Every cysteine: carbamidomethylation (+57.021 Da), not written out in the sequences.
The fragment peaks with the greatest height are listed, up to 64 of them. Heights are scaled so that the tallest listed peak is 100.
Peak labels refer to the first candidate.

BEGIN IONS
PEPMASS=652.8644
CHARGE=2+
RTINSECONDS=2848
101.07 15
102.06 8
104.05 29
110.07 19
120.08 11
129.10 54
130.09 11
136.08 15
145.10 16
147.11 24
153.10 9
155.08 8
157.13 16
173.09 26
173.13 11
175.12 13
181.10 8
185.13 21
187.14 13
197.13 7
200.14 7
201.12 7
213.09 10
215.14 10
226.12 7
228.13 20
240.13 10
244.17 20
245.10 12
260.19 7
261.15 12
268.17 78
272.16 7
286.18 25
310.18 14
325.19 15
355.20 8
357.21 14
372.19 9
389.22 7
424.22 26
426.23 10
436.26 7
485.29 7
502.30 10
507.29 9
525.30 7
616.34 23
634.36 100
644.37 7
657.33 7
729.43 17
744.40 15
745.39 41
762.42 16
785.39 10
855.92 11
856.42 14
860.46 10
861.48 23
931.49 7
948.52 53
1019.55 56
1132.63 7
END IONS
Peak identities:
mz,ion
147.11,y1
310.18,y2
424.22,y3
634.36,y5
762.42,y6
861.48,y7
948.52,y8
1019.55,y9
1132.63,y10
173.09,b2
286.18,b3
357.21,b4
129.10,y1-H2O
130.09,y1-NH3
745.39,y6-NH3
931.49,y8-NH3
155.08,b2-H2O
268.17,b3-H2O
426.23,b5-H2O
525.30,b6-H2O
145.10,a2
157.13,int. IA-CO
185.13,int. IA
187.14,int. TI-CO
197.13,int. TI-H2O
200.14,int. VQ-CO
215.14,int. TI
226.12,int. QP
228.13,int. VQ
272.16,int. IAS
325.19,int. VQP
101.07,Q immonium
136.08,Y immonium
Best candidate: ATIASVQPINYK
Probability correct: 99%
Modifications: none
Elemental formula: C59H97N15O18
Error: +0.5 ppm
Share of listed intensity explained: 68%
From protein: Replication protein A subunit (A0A7M7PZZ0)
Measured neutral mass: 1303.714 Da

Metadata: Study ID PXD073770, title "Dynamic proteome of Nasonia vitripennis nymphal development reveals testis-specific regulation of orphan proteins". organism=Nasonia vitripennis. Enzyme: trypsin. Run on Q Exactive HF.